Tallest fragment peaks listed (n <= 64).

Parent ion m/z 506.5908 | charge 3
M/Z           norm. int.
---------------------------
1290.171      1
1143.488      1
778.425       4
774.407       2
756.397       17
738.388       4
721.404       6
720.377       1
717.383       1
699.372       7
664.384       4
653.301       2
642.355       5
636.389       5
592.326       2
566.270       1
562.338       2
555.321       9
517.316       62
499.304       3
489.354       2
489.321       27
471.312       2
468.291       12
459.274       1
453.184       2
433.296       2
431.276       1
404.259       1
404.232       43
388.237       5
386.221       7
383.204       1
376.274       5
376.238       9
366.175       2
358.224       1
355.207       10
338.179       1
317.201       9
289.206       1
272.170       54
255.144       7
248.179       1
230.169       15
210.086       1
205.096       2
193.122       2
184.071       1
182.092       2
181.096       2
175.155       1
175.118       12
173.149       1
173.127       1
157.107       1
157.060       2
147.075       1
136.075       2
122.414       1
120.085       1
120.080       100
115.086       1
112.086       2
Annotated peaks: 120.080: imm F, 517.316: b3, 272.170: y2, 404.232: b2, 489.321: a3, 756.397: y8-H3PO4, 230.169: whole tag, 175.118: y1, 468.291: y4-H3PO4, 355.207: y3-H3PO4, 317.201: b1, 376.238: a2, 555.321: y5-H3PO4, 386.221: b2-H2O, 255.144: y2-NH3, 699.372: y7-H3PO4, 721.404: b5, 642.355: y6-H3PO4, 636.389: a4, 778.425: b6, 664.384: b4, 499.304: b3-H2O, 453.184: y3, 112.086: imm R-NH3, 653.301: y5, 205.096: internal FG, 566.270: y4, 289.206: a1, 157.107: y1-H2O
Proposed sequence: [TMT6plex]-SSLFGGSSLT[Phospho]PR (very strong, 99%)
PTMs: a TMT 6/10/11-plex tag on the N-terminus and phosphorylation on T10
Chemical formula: C60[13C]4H106N16[15N]O23P
Theoretical neutral mass: 1516.7490 Da
Taxon: Chlamydomonas reinhardtii
Precursor neutral mass: 1516.751 Da
Order taken from the database: none

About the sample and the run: The sample was taken from Chlamydomonas reinhardtii. The proteins underwent trypsin digestion. Fragmentation by HCD.